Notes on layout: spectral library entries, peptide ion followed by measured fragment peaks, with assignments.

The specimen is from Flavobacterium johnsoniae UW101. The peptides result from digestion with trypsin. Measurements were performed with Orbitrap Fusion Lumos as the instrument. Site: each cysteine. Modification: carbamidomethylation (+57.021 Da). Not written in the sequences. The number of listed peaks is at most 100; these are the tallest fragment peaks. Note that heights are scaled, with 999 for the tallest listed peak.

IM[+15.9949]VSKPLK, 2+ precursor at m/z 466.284
```text
100.075,"53"
105.180,"56"
109.227,"57"
109.492,"61"
110.070,"159"
129.102,"531" y1-18
130.086,"131" y1-17
133.719,"80"
147.112,"287" y1
153.187,"86"
166.051,"101"
169.133,"129"
173.128,"999"
180.101,"532"
183.149,"106"
187.701,"86"
201.123,"163"
261.126,"221" b2
262.051,"91"
317.552,"99"
329.786,"91"
331.857,"98"
357.248,"495" y3
357.460,"96"
371.676,"96"
409.744,"107" y7^2+
434.287,"166" precursor-64^2+
671.443,"578" y6
674.388,"158"
678.403,"195"
696.262,"100"
733.407,"252"
754.476,"208" y7-64
818.480,"255" y7
924.322,"110"
```
Certainty: secure

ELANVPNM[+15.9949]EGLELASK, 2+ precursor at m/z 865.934
```text
141.065,"33"
147.112,"61" y1
158.091,"22" internal-AN-28
169.060,"50"
186.087,"357" internal-AN
186.123,"96" internal-NV-28
197.128,"71" internal-VP
212.102,"46" internal-PN
214.118,"46" internal-NV
215.138,"249" a2
216.133,"21" y2-18
225.123,"73" b2-18
229.117,"22"
234.144,"117" y2
240.133,"86"
243.133,"215" b2
254.149,"22"
257.160,"22"
268.165,"89"
269.185,"56"
285.155,"97" internal-ANV
296.159,"136" b3-18
297.180,"74"
299.170,"74" internal-LAN
305.181,"111" y3
314.170,"119" b3
326.133,"23"
327.166,"37"
343.160,"55"
353.217,"22"
357.175,"25"
359.137,"97" internal-PNM[+15.9949]
365.181,"155"
368.217,"61"
369.177,"29"
370.243,"24"
382.208,"74" internal-ANVP
383.191,"95"
397.172,"47"
398.238,"31" internal-LANV
400.217,"51" a4
410.202,"164" b4-18
411.185,"61" b4-17
414.197,"55"
418.265,"110" y4
424.184,"22"
428.213,"205" b4
439.216,"25"
464.249,"42"
481.275,"26"
482.260,"100"
488.180,"113" internal-PNM[+15.9949]E
499.285,"63" a5
509.270,"178" b5-18
510.256,"59" b5-17
527.281,"138" b5
529.296,"25" y5-18
545.200,"29" internal-PNM[+15.9949]EG
547.307,"93" y5
566.291,"27"
570.797,"26" y11-64^2+
571.300,"27" y11-64^2+ iso1
593.789,"29" y11-18^2+
594.284,"60" y11-17^2+
602.796,"213" y11^2+
630.291,"36"
658.285,"64" internal-PNM[+15.9949]EGL
660.390,"33" y6
699.404,"22" y7-18
706.306,"26"
717.413,"184" y7
723.328,"84"
759.329,"26"
770.303,"50"
787.327,"114"
828.444,"35" y8-18
836.410,"60"
846.453,"87" y8
872.417,"34"
883.386,"29"
900.410,"87"
907.452,"69"
929.489,"52" y9-64
954.426,"36"
971.445,"67"
993.490,"75" y9
1043.534,"67" y10-64
1054.545,"25"
1058.482,"40"
1107.531,"95" y10
1122.573,"51"
1123.567,"64"
1140.585,"918" y11-64
1186.573,"64" y11-18
1187.566,"101" y11-17
1204.583,"999" y11
1239.653,"35" y12-64
1303.650,"53" y12
1353.698,"30" y13-64
1417.695,"25" y13
```
Certainty: secure

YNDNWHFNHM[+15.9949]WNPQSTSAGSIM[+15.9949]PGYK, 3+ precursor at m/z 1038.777
```text
159.091,"106" imm(W)
178.209,"37"
198.123,"58" internal-PQ-28
226.118,"220" internal-PQ
230.076,"40" internal-ND
233.092,"63"
252.108,"37" internal-NH
261.086,"38" b2-17
278.112,"151" b2
290.149,"63"
295.139,"77" internal-PQS-18
301.128,"49" internal-NW
310.175,"115" y2
313.150,"108" internal-PQS
318.144,"119" internal-PGY
334.120,"37" internal-M[+15.9949]W
340.160,"43" internal-NPQ
344.119,"41" internal-NDN
367.196,"117" y3
393.138,"78" b3
396.187,"65"
399.175,"76" internal-HFN
446.239,"56" y4-18
464.249,"999" y4
464.286,"51"
490.156,"36" b4-17
507.181,"65" b4
536.239,"36"
547.286,"255" y5-64
592.238,"38"
600.750,"112"
611.283,"161" y5
614.747,"107" b9^2+
642.262,"54"
642.769,"78"
648.242,"40"
656.265,"59"
660.369,"39" y6-64
665.264,"66" a5
676.233,"43" b5-17
680.252,"41"
688.265,"72" b10^2+
688.766,"96" b10^2+ iso1
693.259,"104" b5
698.310,"40"
711.831,"39" y14-17^2+
720.341,"37" y14^2+
721.346,"41"
767.805,"38"
782.330,"56"
784.315,"37"
797.815,"40"
798.315,"68"
802.323,"116" a6
804.421,"178" y8-64
806.329,"125"
811.394,"85" y7
813.290,"42" b6-17
829.815,"55" b12-17^2+
830.319,"276" b6
838.325,"118" b12^2+
838.828,"154" b12^2+ iso1
846.333,"57"
868.420,"132" y8
875.458,"127" y9-64
886.853,"59" b13^2+
919.391,"94"
939.456,"115" y9
949.396,"64" a7
951.388,"41"
960.365,"37" b7-17
962.491,"159" y10-64
977.386,"121" b7
983.390,"72"
1026.490,"123" y10
1063.541,"127" y11-64
1074.409,"61" b8-17
1091.429,"113" b8
1127.535,"134" y11
1150.568,"277" y12-64
1184.475,"38"
1200.494,"95" a9
1211.454,"42" b9-17
1214.566,"263" y12
1228.487,"119" b9
1283.523,"42"
1285.521,"57"
1311.522,"79" b10-64
1358.666,"49"
1375.677,"218" y14-64
1376.522,"37"
1439.677,"147" y14
1497.611,"38" b11-64
1498.605,"45" b11-64 iso1
1594.625,"38"
1595.627,"66"
1611.641,"126" b12-64
1612.648,"146" b12-64 iso1
1659.627,"62"
1675.641,"89" b12
```
Certainty: secure